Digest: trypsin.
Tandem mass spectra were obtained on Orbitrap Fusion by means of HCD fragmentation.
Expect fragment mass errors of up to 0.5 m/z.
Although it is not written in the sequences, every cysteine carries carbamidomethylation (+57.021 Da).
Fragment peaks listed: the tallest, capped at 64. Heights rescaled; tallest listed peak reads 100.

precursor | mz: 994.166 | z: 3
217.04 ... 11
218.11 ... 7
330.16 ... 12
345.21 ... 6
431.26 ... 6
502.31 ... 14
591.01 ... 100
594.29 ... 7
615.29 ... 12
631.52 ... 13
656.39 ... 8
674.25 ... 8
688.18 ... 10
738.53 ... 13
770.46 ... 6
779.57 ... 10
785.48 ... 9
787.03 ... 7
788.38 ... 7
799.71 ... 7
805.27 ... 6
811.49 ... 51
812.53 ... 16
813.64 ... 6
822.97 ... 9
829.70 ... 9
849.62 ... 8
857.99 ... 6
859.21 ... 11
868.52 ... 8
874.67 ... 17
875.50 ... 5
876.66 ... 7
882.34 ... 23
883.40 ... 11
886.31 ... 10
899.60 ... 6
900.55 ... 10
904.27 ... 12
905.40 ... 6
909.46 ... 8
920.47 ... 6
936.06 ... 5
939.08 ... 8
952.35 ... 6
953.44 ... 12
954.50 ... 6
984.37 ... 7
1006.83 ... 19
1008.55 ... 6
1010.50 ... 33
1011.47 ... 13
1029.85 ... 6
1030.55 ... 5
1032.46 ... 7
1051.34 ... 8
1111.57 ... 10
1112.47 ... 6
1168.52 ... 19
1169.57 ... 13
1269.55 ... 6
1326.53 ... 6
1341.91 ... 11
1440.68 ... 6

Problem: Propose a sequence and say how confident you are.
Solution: SELAGTDMVFITAGM[+15.9949]GGGTGTGAAPVIANVAK, almost certain

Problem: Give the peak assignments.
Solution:
ion	m/z
y8	811.49
y11	1010.50
y9	882.34
y13	1168.52
y8+i	812.53
y5	502.31
y11+i	1011.47
y13+i	1169.57
b3	330.16
y10	953.44
y6	615.29
b9	904.27
y9+i	883.40
b2	217.04
y12	1111.57
b9-H2O	886.31
y18-H2O^2	785.48
y19^2	822.97
y20-H2O^2	849.62
b7	674.25
b10	1051.34
b8	805.27
y4	431.26
y12+i	1112.47
b9+i	905.40
y10+i	954.50
y14	1269.55
y17	1440.68

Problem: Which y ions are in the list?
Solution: y4, y5, y6, y8, y9, y10, y11, y12, y13, y14, y17 and y19.

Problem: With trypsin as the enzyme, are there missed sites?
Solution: None present.